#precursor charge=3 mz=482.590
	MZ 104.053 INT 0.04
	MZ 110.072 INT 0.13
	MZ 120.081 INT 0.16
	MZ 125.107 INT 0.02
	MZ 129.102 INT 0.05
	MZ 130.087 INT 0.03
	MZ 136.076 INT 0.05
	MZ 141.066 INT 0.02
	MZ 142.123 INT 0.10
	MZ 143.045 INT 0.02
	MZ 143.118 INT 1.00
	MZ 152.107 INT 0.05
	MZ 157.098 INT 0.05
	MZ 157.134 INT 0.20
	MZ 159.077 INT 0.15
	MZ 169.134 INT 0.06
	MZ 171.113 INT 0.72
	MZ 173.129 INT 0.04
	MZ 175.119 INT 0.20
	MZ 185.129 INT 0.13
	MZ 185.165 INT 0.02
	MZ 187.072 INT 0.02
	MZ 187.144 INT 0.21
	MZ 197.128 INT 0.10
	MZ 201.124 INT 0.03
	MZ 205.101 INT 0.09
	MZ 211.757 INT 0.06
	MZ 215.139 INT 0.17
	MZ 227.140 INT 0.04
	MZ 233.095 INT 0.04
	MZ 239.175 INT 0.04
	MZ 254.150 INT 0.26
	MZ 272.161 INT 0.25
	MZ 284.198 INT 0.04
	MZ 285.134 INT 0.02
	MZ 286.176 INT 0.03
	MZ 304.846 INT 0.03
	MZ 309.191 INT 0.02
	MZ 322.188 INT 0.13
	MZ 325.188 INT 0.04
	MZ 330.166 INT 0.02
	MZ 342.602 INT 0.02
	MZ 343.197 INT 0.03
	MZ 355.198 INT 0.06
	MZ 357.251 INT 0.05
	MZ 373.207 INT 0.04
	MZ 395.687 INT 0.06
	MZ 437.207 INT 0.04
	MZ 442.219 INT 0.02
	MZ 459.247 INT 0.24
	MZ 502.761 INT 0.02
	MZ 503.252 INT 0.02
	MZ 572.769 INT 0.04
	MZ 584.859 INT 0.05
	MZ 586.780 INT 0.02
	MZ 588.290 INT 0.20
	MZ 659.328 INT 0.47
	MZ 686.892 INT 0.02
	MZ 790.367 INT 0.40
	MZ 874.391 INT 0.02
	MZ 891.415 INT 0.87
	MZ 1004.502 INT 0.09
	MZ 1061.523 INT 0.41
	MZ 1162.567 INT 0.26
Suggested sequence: VALTGLTMAEHFR
Reliability: firm
Competing matches: none
Elemental formula: C64H104N18O18S; Calculated mass: 1444.7497 Da; Bond coverage: 11 of 12; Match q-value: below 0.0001; Protein: ATP synthase subunit beta (atpD, P37809); Protein's organism: Bacillus subtilis; Stretches of unproven order: V1-A2
Explained peaks: Imm-M = 104.053; Imm-H = 110.072; Imm-F = 120.081; TG-18 internal = 141.066; a2 = 143.118; AL-28 internal = 157.134; TG internal = 159.077; b2 = 171.113; y1 = 175.119; AL internal = 185.129; LT-28 internal = 187.144; LT-18 internal = 197.128; TM-28 internal = 205.101; LT internal = 215.139; TM internal = 233.095; LTG-18 internal = 254.150; LTG internal = 272.161; b3 = 284.198; HF internal = 285.134; ALT internal = 286.176; y2 = 322.188; y5^2 = 330.166; ALTG internal = 343.197; TGLT internal = 373.207; y6^2 = 395.687; y7-18^2 = 437.207; y3-17 = 442.219; y3 = 459.247; y4 = 588.290; y5 = 659.328; y6 = 790.367; y7-17 = 874.391; y7 = 891.415; y8 = 1004.502; y9 = 1061.523; y10 = 1162.567

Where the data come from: In terms of species, the sample is from Bacillus subtilis subsp. subtilis str. 168. The sample: strain: 168. Enzyme: trypsin. Spectrometer: Q Exactive.